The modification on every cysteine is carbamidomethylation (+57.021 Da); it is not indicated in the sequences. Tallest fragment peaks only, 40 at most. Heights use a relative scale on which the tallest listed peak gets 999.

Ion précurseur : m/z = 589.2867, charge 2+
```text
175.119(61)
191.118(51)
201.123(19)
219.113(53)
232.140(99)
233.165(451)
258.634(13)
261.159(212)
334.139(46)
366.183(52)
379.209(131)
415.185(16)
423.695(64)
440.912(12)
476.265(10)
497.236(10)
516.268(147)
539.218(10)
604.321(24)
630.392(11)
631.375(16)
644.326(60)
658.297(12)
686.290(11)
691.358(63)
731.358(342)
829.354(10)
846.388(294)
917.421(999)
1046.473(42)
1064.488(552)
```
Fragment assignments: 175.119 (y1 +R), 232.140 (y2 +G), 379.209 (y3 +F), 516.268 (y4 +H), 644.326 (y5 +Q), 731.358 (y6 +S), 366.183 (y6²⁺), 846.388 (y7 +D), 423.695 (y7²⁺), 917.421 (y8 +A), 1064.488 (y9 +F), 261.159 (b2 +IF), 829.354 (y7-NH3), 415.185 (y7-NH3²⁺), 1046.473 (y9-H2O), 233.165 (a2), 191.118 (int FA-CO), 219.113 (int FA), 334.139 (int FAD)
Candidate sequences:
  IFADSQHFGR - 0.90
PTMs: none
Chemical formula: C53H76N16O15
Monoisotopic mass: 1176.5676 Da
Mass error: -7.4 ppm
Backbone bonds with an ion: 9 of 9
Protein match: Probable methylcrotonoyl-CoA carboxylase beta chain, mitochondrial (mccc-2, P34385)
Organism: Caenorhabditis elegans
Neutral mass: 1176.559 Da
Specificity: one end was not made by the enzyme
Stretches of unproven order: none

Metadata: Sample origin: Caenorhabditis elegans. Conditions of this sample: material: whole worm lysate, RNA bait pulldown; time: gravid adult; medium: NGM plates with E. coli HB101. Enzymatic digestion was performed using trypsin. Measured on Q Exactive. The peak lists were processed by MaxQuant, which moves fragments of known charge to their 1+ m/z.